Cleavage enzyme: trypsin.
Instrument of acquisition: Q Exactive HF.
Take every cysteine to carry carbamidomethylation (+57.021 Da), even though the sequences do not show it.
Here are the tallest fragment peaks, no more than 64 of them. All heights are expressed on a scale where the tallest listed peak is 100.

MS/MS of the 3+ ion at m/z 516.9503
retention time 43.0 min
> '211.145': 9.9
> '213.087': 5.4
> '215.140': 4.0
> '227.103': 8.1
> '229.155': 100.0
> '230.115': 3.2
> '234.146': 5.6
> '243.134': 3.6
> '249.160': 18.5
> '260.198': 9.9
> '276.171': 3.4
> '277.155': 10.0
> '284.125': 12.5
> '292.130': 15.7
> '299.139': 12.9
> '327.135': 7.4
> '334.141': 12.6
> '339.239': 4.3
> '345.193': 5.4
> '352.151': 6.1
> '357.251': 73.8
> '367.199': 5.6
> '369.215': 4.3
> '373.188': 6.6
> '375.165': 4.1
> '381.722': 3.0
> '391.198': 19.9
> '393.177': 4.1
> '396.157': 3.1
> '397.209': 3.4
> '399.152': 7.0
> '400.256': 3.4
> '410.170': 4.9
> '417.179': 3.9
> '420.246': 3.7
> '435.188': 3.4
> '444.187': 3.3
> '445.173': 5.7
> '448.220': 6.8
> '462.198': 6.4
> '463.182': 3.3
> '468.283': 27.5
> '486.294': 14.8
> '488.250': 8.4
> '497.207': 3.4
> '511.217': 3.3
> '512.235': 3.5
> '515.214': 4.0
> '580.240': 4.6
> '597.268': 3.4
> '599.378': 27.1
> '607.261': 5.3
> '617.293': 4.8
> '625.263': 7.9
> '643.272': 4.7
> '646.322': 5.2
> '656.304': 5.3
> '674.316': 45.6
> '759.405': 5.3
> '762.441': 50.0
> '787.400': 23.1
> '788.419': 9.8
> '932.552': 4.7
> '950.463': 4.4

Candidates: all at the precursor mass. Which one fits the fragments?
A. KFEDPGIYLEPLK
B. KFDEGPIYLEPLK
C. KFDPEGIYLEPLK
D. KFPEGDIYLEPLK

C, peptide KFDPEGIYLEPLK.

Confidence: 0.99
Matched peaks:
- int(PL), 211.145
- int(DP), 213.087
- int(LE-CO), 215.140
- int(PE), 227.103
- int(LE), 243.134
- int(IY-CO), 249.160
- y(2), 260.198
- b(2), 276.171
- int(IY), 277.155
- int(PEG), 284.125
- y(3)-H2O, 339.239
- y(3), 357.251
- b(3)-H2O, 373.188
- y(6)++, 381.722
- b(3), 391.198
- int(PEGI), 397.209
- int(DPEG), 399.152
- y(4)-H2O, 468.283
- y(4), 486.294
- b(4), 488.250
- y(5), 599.378
- b(5), 617.293
- a(6), 646.322
- b(6)-H2O, 656.304
- b(6), 674.316
- a(7), 759.405
- y(6), 762.441
- b(7), 787.400
- y(8), 932.552
- b(8), 950.463